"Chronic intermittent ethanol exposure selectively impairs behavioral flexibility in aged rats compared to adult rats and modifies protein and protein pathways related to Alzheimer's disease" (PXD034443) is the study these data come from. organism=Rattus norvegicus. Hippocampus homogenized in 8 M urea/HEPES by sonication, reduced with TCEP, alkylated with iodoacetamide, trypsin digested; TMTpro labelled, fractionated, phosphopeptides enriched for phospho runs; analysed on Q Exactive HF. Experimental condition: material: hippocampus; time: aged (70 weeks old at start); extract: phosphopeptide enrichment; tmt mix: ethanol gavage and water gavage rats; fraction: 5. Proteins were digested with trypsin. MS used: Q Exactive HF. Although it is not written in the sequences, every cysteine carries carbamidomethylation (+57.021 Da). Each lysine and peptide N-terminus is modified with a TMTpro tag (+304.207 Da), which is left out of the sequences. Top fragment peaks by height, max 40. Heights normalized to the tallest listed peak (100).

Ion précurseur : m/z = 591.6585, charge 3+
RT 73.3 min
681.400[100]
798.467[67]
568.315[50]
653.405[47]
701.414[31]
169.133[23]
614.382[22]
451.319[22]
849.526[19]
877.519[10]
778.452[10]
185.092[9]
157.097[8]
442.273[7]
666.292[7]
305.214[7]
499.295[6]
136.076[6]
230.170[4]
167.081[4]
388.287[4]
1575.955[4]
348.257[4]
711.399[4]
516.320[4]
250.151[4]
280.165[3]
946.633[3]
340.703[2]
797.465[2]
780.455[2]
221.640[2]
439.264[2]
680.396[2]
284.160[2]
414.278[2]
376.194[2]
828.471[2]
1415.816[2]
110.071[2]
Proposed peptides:
1. HGS[+79.9663]LPVPSYK (99%)
PTMs: phosphorylation on S3
Calculated monoisotopic mass: 1771.9519 Da
Mass error: +1.0 ppm
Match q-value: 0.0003
Taxon: Rattus norvegicus
Neutral mass: 1771.954 Da
Order taken from the database: L4-V6
Peak labels: b4-H3PO4 at 681.40, y4 at 798.47, b3-H3PO4 at 568.32, y3 at 701.41, y2 at 614.38, y1 at 451.32, b6-H3PO4 at 877.52, b5-H3PO4 at 778.45, int. PS at 185.09, int. PS-CO at 157.10, b1 at 442.27, b3 at 666.29, whole tag at 305.21, b2 at 499.30, imm Y at 136.08, int. PS-H2O at 167.08, b2++ at 250.15, y4-H2O at 780.46, b1++ at 221.64, b6-H3PO4++ at 439.26, int. VPS at 284.16, a1 at 414.28, imm H at 110.07